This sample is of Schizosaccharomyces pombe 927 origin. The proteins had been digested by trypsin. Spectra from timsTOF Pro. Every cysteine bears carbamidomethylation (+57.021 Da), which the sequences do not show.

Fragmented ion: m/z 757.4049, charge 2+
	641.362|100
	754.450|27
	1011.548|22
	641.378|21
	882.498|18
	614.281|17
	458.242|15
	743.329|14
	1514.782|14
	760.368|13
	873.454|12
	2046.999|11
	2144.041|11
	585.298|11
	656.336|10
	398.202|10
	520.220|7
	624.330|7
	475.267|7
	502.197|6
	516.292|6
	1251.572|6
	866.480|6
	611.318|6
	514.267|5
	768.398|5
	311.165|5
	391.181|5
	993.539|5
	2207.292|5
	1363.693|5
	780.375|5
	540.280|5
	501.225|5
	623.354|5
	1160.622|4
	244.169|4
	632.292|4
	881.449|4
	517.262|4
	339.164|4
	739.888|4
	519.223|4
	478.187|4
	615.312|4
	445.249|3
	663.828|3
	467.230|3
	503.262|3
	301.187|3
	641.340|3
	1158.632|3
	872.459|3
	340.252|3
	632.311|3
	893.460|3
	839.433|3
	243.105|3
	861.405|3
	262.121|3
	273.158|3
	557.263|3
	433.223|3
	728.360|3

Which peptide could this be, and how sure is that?
LGANFEQIPVNSPK (99%)

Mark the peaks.
244.169 y2
262.121 int(NF)
339.164 b4-NH3
445.249 y4
475.267 a5
503.262 b5
519.223 int(NFEQ)
614.281 b6-H2O
623.354 y6-H2O
624.330 y6-NH3
632.311 b6
641.362 y6
663.828 y12-NH3^2
743.329 b7-NH3
754.450 y7
760.368 b7
873.454 b8
882.498 y8
993.539 y9-H2O
1011.548 y9
1158.632 y10

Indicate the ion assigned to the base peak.
The ion y6 gives the peak at m/z 641.362; it corresponds to the last 6 residues (PVNSPK), charge 1+.